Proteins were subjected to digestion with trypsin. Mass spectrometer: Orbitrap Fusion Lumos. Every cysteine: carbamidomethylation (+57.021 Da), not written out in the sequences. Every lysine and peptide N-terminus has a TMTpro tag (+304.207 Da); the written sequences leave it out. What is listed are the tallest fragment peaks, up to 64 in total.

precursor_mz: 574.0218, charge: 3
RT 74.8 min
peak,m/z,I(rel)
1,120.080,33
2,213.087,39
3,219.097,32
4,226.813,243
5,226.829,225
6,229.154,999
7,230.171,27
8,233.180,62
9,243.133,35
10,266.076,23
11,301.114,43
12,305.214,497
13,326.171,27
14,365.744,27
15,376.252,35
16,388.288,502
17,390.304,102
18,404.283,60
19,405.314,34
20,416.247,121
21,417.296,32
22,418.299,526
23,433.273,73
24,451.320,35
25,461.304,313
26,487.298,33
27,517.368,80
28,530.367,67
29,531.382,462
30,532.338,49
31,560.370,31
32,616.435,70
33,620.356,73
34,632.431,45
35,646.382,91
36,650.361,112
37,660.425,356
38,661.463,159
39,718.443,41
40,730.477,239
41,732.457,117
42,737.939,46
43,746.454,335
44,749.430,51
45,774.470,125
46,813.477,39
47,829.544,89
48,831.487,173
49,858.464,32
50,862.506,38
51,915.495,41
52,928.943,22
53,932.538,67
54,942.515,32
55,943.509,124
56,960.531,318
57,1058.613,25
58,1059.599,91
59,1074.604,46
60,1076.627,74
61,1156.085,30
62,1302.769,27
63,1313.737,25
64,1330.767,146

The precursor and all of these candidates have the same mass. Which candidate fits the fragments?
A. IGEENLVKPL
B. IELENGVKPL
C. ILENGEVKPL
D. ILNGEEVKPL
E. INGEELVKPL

C

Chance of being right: 99%
Labelled peaks:
ion	m/z
y2	229.154
internal-LE	243.133
internal-ENG	301.114
cleaved tag	305.214
a1	390.304
b1	418.299
b2	531.382
a3	632.431
b3	660.425
y3	661.463
internal-GEVK	718.443
b8-NH3²⁺	737.939
b8²⁺	746.454
b4	774.470
b5-H2O	813.477
b5	831.487
a6	932.538
b6-H2O	942.515
b6-NH3	943.509
b6	960.531
b7	1059.599
y9	1302.769